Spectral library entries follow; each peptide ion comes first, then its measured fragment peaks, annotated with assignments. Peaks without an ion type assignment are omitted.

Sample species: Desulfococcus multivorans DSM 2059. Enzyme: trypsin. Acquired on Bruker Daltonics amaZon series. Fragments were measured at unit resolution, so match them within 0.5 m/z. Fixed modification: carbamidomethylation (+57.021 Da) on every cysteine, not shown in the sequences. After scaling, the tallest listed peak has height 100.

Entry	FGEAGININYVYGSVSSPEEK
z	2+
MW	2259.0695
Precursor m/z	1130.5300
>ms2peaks
1121.5|100 precursor-H2O++;
1082.6|76 y10;
676.4|54 y6;
919.5|49 y9;
1458.7|48 y13;
502.3|47 y4;
1758.9|40 b17;
1178.7|35 b11;
1685.8|30 y15;
1341.7|29 b12;
964.0|28 y18++;
589.3|22 y5;
775.4|22 y7;
785.4|21 b8-NH3;
802.4|20 b8;
862.5|15 y8;
1672.9|8 b16 isotope;
1585.8|7 b15 isotope;
575.3|7 b6;
1671.9|7 b16;
1324.7|6 b12-NH3;
1079.6|6 b10;
1584.7|6 b15;
1062.6|6 b10-NH3;
1740.9|5 b17-H2O;
1325.7|5 b12-NH3 isotope;
276.2|5 y2;
1567.8|5 b15-NH3;
557.3|5 b6-H2O;
672.4|5 b7-NH3;
1161.7|5 b11-NH3
How sure: 99%

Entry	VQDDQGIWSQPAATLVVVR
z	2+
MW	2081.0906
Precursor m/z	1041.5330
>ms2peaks
925.6|100 y9;
1032.6|65 precursor-H2O++;
1325.8|60 b12;
1157.5|58 b10;
1140.7|48 y11;
756.5|30 b7;
686.4|18 y6;
1809.0|18 b17;
1496.9|15 y14;
1625.0|14 y15;
928.0|13 y17++;
870.5|12 y16++;
942.4|12 b8;
585.5|10 y5;
626.2|9 b6-NH3;
918.9|7 y17-H2O++
How sure: 99%

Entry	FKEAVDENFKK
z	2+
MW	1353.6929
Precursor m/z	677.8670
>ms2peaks
669.7|100 precursor-NH3++;
665.5|22 y5;
690.4|16 b6;
1208.7|9 b10;
1080.5|8 b9;
1209.7|8 b10 isotope;
276.1|8 b2;
575.4|7 b5;
780.3|6 y6;
1079.5|6 y9;
691.4|5 b6 isotope;
1081.5|5 b9 isotope;
647.4|5 y5-H2O;
536.4|5 y4;
819.4|4 b7;
950.6|4 y8;
781.4|3 y6 isotope;
275.2|3 y2;
1061.6|3 y9-H2O;
820.4|3 b7 isotope
How sure: 99%